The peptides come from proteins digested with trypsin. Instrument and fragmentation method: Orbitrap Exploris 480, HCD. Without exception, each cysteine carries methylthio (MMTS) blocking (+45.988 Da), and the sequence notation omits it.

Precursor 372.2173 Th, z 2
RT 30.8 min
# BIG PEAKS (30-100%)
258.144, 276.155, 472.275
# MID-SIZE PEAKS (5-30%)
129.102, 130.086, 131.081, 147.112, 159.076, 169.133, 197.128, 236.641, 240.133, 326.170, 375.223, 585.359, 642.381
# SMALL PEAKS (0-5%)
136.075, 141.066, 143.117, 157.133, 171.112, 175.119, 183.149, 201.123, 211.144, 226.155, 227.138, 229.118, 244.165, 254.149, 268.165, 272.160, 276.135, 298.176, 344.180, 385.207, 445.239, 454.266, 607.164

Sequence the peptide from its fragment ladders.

Precursor: m/z 372.2173; charge: 2+; neutral mass: 742.420 Da.

y series, reading in from the C-terminus, initial value water plus a proton (19.018):
y1 147.112: +128.094 = K
y2 276.155: +129.043 = E
y3 375.223: +99.068 = V
y4 472.275: +97.052 = P
y5 585.359: +113.084 = L/I
y6 642.381: +57.022 = G
End of the y ladder to MH+: 101.05 = T

From the N-terminus, the b series, with one proton (1.007) as its origin:
b2 159.076: +158.069 = a gap that fits A + S, or G + T (order open)
b3 272.160: +113.084 = L/I

The matched peptide is TGIPVEK, calculated mass 742.423 Da. Telling L from I takes more than these masses.

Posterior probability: 99%
Interpreted peaks: 472.275 is y4 | 276.155 is y2 | 258.144 is y2-H2O | 169.133 is internal-PV-CO | 159.076 is b2 | 326.170 is internal-PVE | 197.128 is internal-PV | 375.223 is y3 | 642.381 is y6 | 129.102 is y1-H2O | 131.081 is a2 | 147.112 is y1 | 236.641 is y4^2+ | 585.359 is y5 | 130.086 is y1-NH3 | 143.117 is internal-GI-CO | 454.266 is y4-H2O | 272.160 is b3 | 229.118 is internal-VE | 201.123 is internal-VE-CO | 254.149 is b3-H2O | 244.165 is a3 | 183.149 is internal-IP-CO | 268.165 is internal-GIP | 211.144 is internal-IP | 171.112 is internal-GI | 141.066 is b2-H2O